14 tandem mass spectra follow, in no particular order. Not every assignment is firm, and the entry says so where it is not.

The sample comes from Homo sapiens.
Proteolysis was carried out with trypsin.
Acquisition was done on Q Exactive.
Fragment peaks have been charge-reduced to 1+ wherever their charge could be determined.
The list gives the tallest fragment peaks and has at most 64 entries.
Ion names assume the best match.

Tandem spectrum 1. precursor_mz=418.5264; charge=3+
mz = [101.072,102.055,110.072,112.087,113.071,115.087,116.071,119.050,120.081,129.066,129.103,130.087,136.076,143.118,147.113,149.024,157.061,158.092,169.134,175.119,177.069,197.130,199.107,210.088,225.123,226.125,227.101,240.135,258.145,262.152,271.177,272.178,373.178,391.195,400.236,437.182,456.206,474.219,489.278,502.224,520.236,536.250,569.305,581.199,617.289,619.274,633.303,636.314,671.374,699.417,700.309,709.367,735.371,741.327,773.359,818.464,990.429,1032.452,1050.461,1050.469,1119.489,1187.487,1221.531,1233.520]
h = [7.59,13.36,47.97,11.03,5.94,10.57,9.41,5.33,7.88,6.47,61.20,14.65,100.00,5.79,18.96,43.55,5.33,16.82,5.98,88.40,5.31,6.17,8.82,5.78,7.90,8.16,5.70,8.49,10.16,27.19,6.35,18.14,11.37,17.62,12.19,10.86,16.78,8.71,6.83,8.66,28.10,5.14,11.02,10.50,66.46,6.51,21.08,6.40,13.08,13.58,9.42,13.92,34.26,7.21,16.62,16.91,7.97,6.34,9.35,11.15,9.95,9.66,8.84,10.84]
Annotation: 102.055: immonium E; 112.087: immonium R-NH3; 136.076: immonium Y; 158.092: y1-NH3; 175.119: y1; 240.135: b2-H2O; 258.145: b2; 262.152: y2; 391.195: y3; 456.206: b4-H2O; 474.219: b4; 502.224: y4-H2O; 520.236: y4; 617.289: y5; 619.274: b5-H2O
Match: KEDTYPEESR
Estimated confidence: very high, 99%
Calculated monoisotopic mass: 1252.5572 Da
Precursor mass error: +0.2 ppm
Matched intensity: 41%
Bonds covered: 7 of 9

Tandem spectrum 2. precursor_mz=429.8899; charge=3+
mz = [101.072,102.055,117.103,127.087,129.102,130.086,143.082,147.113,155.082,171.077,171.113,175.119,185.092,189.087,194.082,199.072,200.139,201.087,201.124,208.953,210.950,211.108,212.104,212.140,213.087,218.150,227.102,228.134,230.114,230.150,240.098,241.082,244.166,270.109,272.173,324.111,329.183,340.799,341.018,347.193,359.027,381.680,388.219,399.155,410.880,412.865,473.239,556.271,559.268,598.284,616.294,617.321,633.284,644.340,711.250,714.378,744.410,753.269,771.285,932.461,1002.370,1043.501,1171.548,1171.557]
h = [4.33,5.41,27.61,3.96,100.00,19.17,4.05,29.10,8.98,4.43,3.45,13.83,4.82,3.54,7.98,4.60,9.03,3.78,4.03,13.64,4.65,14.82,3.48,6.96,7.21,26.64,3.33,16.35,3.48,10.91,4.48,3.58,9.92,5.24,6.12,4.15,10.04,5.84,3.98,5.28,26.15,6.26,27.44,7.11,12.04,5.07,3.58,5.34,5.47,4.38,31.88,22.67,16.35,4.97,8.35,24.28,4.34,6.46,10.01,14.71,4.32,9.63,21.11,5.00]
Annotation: 102.055: immonium E; 129.102: y1-H2O; 130.086: y1-NH3; 147.113: y1; 200.139: b2; 388.219: y4; 473.239: b5; 556.271: b6-H2O; 617.321: y7; 714.378: y8
Match: AKGSETPGATPGSK
Estimated confidence: high, 90%
Calculated monoisotopic mass: 1286.6466 Da
Precursor mass error: +1.0 ppm
Matched intensity: 34%
Bonds covered: 6 of 13

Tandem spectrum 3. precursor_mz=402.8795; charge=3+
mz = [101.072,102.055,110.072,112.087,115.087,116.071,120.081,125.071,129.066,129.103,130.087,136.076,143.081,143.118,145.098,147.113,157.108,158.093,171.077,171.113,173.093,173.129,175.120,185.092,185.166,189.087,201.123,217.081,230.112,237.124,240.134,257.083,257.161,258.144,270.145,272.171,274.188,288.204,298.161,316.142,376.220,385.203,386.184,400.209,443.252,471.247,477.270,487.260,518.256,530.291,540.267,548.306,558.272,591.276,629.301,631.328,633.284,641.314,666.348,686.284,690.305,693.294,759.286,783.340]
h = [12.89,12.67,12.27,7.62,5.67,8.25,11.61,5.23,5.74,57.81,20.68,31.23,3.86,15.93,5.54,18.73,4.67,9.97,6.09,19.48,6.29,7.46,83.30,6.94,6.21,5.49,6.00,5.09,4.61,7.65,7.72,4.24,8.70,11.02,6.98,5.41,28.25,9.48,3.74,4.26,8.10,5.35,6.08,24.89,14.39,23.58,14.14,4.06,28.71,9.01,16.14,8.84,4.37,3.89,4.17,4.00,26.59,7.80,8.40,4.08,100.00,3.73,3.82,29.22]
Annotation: 101.072: immonium Q; 112.087: immonium R-NH3; 129.103: y1-H2O; 130.087: y1-NH3; 147.113: y1; 257.161: y2-H2O; 258.144: y2-NH3; 376.220: y3; 400.209: b3; 443.252: a4; 471.247: b4; 477.270: y4; 530.291: y5-H2O; 540.267: b5-H2O; 548.306: y5; 641.314: b6-H2O
Match: RWGASTATTQK
Estimated confidence: very high, 99%
Calculated monoisotopic mass: 1205.6153 Da
Precursor mass error: +1.1 ppm
Matched intensity: 30%
Bonds covered: 6 of 10

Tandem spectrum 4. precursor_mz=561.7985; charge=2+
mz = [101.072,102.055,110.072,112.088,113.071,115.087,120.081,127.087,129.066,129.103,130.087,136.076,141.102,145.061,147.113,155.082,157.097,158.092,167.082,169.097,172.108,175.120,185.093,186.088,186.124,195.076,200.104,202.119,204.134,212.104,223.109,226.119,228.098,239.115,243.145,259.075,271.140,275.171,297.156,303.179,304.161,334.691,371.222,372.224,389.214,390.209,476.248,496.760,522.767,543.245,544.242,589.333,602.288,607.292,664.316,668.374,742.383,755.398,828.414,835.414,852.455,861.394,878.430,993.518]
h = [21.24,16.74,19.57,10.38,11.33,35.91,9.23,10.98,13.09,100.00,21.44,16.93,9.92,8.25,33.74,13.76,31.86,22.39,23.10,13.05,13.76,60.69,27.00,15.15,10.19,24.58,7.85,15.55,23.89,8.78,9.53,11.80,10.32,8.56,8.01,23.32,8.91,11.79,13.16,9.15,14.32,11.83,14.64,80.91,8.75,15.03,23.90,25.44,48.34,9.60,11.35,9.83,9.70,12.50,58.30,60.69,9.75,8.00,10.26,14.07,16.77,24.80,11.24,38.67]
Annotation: 101.072: immonium Q; 129.103: a2; 130.087: y1-NH3; 147.113: y1; 157.097: b2; 186.124: a3; 204.134: y2; 212.104: internal GGP; 226.119: internal PAG; 243.145: a4; 271.140: b4; 275.171: y3; 297.156: internal PAQ; 334.691: y7(2+); 372.224: y4; 668.374: y7; 755.398: y8; 852.455: y9
Match: VGGGPSPAQPAGK
Estimated confidence: very high, 99%
Calculated monoisotopic mass: 1121.5829 Da
Precursor mass error: -0.4 ppm
Matched intensity: 37%
Bonds covered: 8 of 12

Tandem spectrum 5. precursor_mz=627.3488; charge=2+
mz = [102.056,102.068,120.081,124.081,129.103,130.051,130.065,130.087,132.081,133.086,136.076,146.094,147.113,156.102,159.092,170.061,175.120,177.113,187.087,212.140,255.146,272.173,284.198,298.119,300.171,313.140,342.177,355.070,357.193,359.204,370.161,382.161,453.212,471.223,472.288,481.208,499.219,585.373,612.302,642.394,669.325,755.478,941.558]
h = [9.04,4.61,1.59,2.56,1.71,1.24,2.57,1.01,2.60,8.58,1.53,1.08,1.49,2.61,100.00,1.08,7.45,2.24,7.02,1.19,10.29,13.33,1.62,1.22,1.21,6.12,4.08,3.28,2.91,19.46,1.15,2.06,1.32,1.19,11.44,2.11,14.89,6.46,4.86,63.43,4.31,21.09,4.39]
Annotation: 102.056: a1; 175.120: y1; 255.146: y2-NH3; 272.173: y2; 612.302: b6; 669.325: b7
Match: ESGPLQGKGKPR
Estimated confidence: high, 90%
Calculated monoisotopic mass: 1252.6888 Da
Precursor mass error: -4.6 ppm
Matched intensity: 14%
Bonds covered: 4 of 11

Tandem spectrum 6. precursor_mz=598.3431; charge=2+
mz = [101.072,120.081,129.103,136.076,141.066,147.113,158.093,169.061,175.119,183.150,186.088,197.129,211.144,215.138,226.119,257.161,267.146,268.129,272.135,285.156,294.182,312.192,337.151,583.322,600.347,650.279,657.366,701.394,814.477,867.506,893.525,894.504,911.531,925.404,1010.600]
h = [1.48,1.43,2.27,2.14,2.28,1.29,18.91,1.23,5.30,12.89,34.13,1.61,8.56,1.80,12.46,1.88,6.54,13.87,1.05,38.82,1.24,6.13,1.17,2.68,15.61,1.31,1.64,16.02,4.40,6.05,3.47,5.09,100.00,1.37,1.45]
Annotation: 158.093: a2; 169.061: b2-NH3; 175.119: y1; 183.150: internal PI-CO; 186.088: b2; 197.129: internal VP; 211.144: internal PI; 215.138: internal IT; 257.161: a3; 267.146: b3-H2O; 268.129: b3-NH3; 272.135: y2-NH3; 285.156: b3; 294.182: internal PIT-H2O; 312.192: internal PIT; 583.322: y5-NH3; 600.347: y5; 701.394: y6; 814.477: y7; 893.525: y8-H2O; 894.504: y8-NH3; 911.531: y8; 1010.600: y9
Match: NAVPITPTLNR
Estimated confidence: very high, 99%
Calculated monoisotopic mass: 1194.6721 Da
Precursor mass error: -0.4 ppm
Matched intensity: 90%
Bonds covered: 6 of 10

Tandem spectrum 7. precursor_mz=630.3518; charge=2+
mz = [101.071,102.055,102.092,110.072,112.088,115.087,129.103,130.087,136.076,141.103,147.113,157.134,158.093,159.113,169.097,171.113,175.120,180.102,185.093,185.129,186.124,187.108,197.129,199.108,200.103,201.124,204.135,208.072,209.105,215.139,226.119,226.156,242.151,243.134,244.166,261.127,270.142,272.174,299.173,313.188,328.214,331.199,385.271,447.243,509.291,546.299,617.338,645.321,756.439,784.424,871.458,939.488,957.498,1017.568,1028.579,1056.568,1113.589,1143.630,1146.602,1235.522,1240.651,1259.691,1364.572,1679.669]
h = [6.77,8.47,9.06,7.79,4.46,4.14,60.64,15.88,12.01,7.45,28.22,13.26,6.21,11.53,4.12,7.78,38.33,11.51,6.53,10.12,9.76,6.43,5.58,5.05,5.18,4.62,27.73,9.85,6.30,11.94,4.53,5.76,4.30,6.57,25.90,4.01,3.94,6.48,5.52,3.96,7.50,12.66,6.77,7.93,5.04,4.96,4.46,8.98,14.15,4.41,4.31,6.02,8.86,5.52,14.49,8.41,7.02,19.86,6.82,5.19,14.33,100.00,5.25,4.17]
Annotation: 102.055: immonium E; 112.088: immonium R-NH3; 129.103: y1-H2O; 130.087: y1-NH3; 147.113: y1; 186.124: y2-H2O; 187.108: y2-NH3; 204.135: y2; 215.139: a2; 243.134: b2; 509.291: y10(2+); 939.488: b9-H2O; 957.498: b9; 1017.568: y10; 1028.579: a10; 1056.568: b10; 1113.589: b11; 1146.602: y11; 1259.691: prec
Match: IESDRVIGSVGK
Estimated confidence: high, 90%
Calculated monoisotopic mass: 1258.6881 Da
Precursor mass error: +0.7 ppm
Matched intensity: 47%
Bonds covered: 5 of 11

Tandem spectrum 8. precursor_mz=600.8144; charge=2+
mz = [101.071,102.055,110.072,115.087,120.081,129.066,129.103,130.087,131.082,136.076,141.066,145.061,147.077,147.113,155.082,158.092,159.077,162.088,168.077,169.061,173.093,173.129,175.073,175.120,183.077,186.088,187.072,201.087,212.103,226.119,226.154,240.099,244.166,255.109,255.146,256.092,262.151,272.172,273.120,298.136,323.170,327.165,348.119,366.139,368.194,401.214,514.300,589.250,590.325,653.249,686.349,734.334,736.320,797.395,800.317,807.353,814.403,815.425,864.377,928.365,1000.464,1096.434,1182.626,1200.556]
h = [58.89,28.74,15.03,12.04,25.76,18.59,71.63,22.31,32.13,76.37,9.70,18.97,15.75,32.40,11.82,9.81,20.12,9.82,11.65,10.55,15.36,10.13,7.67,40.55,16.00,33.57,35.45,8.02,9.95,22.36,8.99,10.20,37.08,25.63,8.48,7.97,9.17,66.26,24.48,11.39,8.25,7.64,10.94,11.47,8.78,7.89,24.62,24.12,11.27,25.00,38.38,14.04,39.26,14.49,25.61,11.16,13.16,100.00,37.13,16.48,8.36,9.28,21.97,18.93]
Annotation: 101.071: a1; 129.103: y1-H2O; 130.087: y1-NH3; 147.113: y1; 158.092: a2; 168.077: b2-H2O; 169.061: b2-NH3; 186.088: b2; 226.154: y2-H2O; 244.166: y2; 255.109: b3-H2O; 256.092: b3-NH3; 273.120: b3; 327.165: internal PQT; 368.194: b4-H2O; 815.425: y8
Match: QGSLPQTSSAPK
Estimated confidence: very high, 99%
Calculated monoisotopic mass: 1199.6146 Da
Precursor mass error: -0.3 ppm
Matched intensity: 33%
Bonds covered: 5 of 11

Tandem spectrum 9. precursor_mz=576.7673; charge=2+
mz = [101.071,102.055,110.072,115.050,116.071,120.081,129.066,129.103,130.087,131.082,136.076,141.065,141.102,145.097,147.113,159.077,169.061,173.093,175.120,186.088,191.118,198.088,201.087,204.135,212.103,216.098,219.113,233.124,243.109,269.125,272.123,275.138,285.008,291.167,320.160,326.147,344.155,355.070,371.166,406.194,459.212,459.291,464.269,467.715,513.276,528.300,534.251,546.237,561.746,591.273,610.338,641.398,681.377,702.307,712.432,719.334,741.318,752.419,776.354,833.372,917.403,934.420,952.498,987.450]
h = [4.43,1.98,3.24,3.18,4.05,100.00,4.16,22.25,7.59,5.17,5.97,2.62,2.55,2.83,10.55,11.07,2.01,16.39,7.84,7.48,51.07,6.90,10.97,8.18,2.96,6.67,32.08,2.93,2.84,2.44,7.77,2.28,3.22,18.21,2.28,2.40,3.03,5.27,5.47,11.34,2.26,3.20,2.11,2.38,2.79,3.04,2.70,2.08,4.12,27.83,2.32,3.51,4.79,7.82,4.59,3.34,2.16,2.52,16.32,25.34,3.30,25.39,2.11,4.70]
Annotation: 101.071: immonium Q; 115.050: internal GG; 120.081: immonium F; 129.103: y1-H2O; 130.087: y1-NH3; 131.082: internal TG-CO; 141.065: internal TG-H2O; 145.097: internal AT-CO; 147.113: y1; 159.077: internal TG; 173.093: internal AT; 186.088: internal GQ; 191.118: a2; 198.088: internal TGG-H2O; 204.135: y2; 216.098: internal TGG; 219.113: b2; 243.109: internal GGQ; 291.167: y3; 320.160: b3; 344.155: internal TGGQ; 371.166: internal GQGQ; 406.194: y4; 467.715: y10(2+); 534.251: y5; 591.273: y6; 702.307: y7-NH3; 719.334: y7; 776.354: y8; 833.372: y9; 917.403: y10-NH3; 934.420: y10; 987.450: y11-H2O
Match: FATGGQGQDSGK
Estimated confidence: very high, 99%
Calculated monoisotopic mass: 1151.5207 Da
Precursor mass error: -0.6 ppm
Matched intensity: 80%
Bonds covered: 10 of 11

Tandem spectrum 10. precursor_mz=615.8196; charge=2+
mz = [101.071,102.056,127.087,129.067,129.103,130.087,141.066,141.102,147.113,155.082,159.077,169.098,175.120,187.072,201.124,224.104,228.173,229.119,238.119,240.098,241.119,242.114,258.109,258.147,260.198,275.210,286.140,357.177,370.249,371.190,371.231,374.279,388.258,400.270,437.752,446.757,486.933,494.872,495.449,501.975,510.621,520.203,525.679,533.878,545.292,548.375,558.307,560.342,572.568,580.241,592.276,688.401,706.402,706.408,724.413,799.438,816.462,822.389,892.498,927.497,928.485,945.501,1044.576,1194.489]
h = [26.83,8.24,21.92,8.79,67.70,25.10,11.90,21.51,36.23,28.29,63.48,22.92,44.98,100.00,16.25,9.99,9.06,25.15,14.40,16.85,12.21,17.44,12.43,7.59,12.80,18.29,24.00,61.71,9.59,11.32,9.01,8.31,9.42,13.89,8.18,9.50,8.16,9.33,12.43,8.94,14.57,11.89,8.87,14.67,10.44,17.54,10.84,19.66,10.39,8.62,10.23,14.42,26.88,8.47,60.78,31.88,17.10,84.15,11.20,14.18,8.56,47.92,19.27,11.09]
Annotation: 101.071: immonium Q; 102.056: immonium E; 129.103: y1-H2O; 130.087: y1-NH3; 147.113: y1; 159.077: a2; 187.072: b2; 258.147: a3; 275.210: y2; 286.140: b3; 357.177: internal VEQ; 374.279: y3; 558.307: y10(2+); 560.342: y5; 688.401: y6; 799.438: y7-NH3; 816.462: y7; 927.497: y8-H2O; 928.485: y8-NH3; 945.501: y8; 1044.576: y9
Match: DAVEQQGEVKK
Estimated confidence: very high, 99%
Calculated monoisotopic mass: 1229.6252 Da
Precursor mass error: -0.4 ppm
Matched intensity: 46%
Bonds covered: 9 of 10

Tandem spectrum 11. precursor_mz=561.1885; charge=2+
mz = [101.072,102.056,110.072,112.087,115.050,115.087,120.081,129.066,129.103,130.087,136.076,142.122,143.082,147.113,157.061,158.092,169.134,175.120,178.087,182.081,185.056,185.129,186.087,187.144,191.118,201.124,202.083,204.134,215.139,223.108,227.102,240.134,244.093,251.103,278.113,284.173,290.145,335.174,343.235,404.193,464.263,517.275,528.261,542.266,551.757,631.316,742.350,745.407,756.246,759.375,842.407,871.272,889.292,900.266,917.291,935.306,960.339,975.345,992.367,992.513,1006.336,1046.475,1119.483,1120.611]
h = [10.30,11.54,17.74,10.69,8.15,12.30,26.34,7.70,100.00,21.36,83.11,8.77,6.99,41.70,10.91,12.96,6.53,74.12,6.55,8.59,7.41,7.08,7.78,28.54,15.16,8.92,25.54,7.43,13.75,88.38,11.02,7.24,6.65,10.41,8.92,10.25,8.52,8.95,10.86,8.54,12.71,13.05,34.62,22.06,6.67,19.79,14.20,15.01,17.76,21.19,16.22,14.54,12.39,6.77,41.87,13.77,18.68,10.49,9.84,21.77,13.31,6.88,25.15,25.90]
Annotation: none
Match: none found

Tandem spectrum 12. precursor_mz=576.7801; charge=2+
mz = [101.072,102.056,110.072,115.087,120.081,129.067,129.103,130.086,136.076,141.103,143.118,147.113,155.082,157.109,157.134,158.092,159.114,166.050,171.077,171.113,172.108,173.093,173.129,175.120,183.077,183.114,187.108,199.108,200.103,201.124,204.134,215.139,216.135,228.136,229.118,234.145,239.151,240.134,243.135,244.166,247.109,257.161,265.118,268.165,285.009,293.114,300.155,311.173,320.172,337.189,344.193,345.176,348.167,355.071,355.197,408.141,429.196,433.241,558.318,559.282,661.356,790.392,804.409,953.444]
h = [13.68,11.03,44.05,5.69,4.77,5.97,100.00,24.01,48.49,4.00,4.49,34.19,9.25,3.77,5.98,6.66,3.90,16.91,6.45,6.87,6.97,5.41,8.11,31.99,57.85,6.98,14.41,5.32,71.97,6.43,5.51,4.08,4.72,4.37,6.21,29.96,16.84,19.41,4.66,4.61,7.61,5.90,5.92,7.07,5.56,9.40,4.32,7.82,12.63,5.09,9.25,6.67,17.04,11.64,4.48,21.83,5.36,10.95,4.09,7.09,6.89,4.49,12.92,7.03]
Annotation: none
Match: unassigned

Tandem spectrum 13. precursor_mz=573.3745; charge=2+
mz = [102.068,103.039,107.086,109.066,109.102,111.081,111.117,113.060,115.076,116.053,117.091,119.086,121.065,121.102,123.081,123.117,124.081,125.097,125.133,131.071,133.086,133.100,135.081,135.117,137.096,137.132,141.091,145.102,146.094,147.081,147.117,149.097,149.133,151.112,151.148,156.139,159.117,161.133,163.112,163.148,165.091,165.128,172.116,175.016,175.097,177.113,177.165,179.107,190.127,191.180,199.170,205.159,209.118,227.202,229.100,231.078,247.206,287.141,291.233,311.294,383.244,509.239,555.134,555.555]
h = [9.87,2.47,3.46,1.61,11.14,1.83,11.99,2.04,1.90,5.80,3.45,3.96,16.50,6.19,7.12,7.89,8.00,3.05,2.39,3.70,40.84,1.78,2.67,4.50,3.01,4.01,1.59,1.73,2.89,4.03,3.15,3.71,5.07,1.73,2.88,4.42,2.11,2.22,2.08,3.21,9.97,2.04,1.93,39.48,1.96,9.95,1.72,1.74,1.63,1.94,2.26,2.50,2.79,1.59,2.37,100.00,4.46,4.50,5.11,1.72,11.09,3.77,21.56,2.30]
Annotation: none
Match: none found

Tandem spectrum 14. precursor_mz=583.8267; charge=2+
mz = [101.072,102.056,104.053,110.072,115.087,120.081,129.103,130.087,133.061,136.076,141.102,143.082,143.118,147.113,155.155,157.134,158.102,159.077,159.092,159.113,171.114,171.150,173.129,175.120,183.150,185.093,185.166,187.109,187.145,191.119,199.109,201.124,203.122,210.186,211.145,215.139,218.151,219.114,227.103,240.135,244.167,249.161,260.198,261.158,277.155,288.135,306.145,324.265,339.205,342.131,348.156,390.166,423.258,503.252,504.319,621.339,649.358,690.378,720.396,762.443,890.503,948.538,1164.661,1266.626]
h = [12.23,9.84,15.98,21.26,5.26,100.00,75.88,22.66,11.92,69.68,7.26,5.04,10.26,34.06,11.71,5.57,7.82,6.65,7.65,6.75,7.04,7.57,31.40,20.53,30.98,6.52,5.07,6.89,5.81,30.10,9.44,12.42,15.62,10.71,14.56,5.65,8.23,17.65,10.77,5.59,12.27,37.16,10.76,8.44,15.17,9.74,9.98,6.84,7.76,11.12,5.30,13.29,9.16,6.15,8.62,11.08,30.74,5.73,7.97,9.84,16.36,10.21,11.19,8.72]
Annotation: 102.056: immonium E; 120.081: immonium F; 129.103: y1-H2O; 130.087: y1-NH3; 136.076: immonium Y; 147.113: y1; 191.119: a2; 219.114: b2; 260.198: y2; 288.135: b3-H2O; 306.145: b3; 390.166: internal PEY; 423.258: y3; 503.252: internal LPEY; 649.358: y5; 762.443: y6; 948.538: y8
Match: FASVLPEYLK
Estimated confidence: high, 90%
Calculated monoisotopic mass: 1165.6383 Da
Precursor mass error: +0.5 ppm
Matched intensity: 47%
Bonds covered: 7 of 9